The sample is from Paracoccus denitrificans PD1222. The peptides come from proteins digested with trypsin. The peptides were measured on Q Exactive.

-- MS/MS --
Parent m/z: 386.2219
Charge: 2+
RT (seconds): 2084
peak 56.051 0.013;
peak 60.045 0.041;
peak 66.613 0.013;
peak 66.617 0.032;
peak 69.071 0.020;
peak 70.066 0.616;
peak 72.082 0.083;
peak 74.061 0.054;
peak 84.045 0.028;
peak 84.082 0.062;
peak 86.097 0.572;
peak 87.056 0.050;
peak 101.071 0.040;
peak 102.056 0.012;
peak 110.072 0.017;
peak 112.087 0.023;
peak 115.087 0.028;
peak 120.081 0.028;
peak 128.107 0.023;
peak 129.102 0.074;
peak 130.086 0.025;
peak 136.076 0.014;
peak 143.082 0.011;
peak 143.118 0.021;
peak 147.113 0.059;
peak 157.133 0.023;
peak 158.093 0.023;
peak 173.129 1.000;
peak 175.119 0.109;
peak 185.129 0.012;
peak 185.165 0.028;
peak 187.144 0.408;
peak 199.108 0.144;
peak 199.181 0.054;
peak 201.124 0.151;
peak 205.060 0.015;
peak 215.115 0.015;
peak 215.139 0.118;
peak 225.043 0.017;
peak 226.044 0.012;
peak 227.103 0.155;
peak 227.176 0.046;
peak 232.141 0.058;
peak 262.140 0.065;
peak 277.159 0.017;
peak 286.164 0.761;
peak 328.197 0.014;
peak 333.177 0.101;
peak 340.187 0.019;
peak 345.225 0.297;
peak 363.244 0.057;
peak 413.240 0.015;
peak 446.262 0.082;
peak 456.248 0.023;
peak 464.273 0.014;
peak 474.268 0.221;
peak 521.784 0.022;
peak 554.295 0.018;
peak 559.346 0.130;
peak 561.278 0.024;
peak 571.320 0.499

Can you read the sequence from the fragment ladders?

Given a precursor m/z of 386.2219 and a charge of 2+, the neutral mass equals 770.429 Da.

y ions: C-terminus first, starting mass water plus a proton (19.018):
y1 175.119: +156.101 = R
y2 232.141: +57.022 = G
y3 345.225: +113.084 = L/I
y4 474.268: +129.043 = E
y5 571.320: +97.052 = P
The whole peptide (MH+) lies 200.12 above the last y ion, matching perhaps L/I + S, or T + V (order unknown)

What the steps support is [gap 200.12]PELGR; they leave the rest open. Leu and Ile weigh the same, so both are written L.

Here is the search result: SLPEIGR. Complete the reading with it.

SL accounts for the 200.12 gap (calc. 200.116).
Its calculated mass is 770.429 Da, and the precursor gives 770.429.

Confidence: firm, 98%
Ion assignments:
a2	173.129
y5²⁺	286.164
immonium P	70.066
immonium L/I	86.097
y5	571.320
y3	345.225
y4	474.268
internal PE	227.103
b2	201.124
internal PE-CO	199.108
y1	175.119
y2	232.141
a1	60.045
immonium E-H2O	84.045
immonium R-NH3	112.087
y1-NH3	158.093
internal LPE	340.187
y5-NH3	554.295
y5-H2O²⁺	277.159
y2-NH3	215.115
y3-NH3	328.197
immonium E	102.056